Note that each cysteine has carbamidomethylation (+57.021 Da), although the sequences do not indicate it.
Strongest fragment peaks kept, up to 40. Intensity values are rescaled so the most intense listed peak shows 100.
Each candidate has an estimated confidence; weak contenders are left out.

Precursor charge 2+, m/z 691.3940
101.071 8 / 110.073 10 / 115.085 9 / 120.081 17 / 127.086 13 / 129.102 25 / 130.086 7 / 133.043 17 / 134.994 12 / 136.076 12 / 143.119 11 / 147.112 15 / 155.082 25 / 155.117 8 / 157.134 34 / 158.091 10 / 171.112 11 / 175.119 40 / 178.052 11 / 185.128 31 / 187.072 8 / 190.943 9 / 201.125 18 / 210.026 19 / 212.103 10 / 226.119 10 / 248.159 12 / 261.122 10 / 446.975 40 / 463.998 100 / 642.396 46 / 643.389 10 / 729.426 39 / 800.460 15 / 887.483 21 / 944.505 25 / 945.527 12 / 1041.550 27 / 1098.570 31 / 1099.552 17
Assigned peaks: 157.13 a2, 158.09 y1-NH3, 175.12 y1, 185.13 b2, 212.10 int. GPG, 642.40 y6, 643.39 y6 isotope, 729.43 y7, 800.46 y8, 887.48 y9, 944.51 y10, 1041.55 y11, 1098.57 y12
First choice: ALVGPGSASPVASIR
Certainty: confident
Mods: none; Molecular formula: C60H104N18O19; Calculated monoisotopic mass: 1380.7725 Da; Precursor mass error: +0.7 ppm; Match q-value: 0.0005; Protein's organism: Mus musculus; Measured neutral mass: 1380.773 Da

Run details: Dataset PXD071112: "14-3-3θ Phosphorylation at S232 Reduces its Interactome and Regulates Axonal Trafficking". Taxon: Mus musculus. The sample: material: cerebral cortex; genotype: 14-3-3θ S232A knock-in; sex: male; time: 3 months of age; extract: anti-14-3-3θ immunoprecipitation. Peptides were generated by digestion with trypsin. Spectra were acquired by HCD fragmentation; the instrument was LTQ Orbitrap Velos.